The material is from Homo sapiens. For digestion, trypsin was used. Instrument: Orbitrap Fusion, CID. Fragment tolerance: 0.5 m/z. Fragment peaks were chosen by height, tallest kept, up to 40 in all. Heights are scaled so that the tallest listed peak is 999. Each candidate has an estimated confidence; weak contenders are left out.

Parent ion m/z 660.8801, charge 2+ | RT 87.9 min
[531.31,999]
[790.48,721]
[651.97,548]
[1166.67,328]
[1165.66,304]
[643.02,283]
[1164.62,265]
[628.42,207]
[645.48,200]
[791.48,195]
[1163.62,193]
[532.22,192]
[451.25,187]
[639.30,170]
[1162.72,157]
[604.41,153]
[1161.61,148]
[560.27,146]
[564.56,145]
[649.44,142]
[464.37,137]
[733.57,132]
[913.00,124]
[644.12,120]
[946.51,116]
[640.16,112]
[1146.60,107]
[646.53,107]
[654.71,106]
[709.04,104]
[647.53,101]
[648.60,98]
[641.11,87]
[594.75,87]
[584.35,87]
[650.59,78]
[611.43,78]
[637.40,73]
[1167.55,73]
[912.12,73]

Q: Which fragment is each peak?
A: 531.31 y5+, 532.22 y5+ isotope, 604.41 b3+, 651.97 p-H2O++, 790.48 b5+, 791.48 b5+ isotope, 946.51 b7+, 1146.60 b9+

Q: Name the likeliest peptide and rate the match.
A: [TMTpro]-SLVADGVAER (0.98)

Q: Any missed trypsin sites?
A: There are none.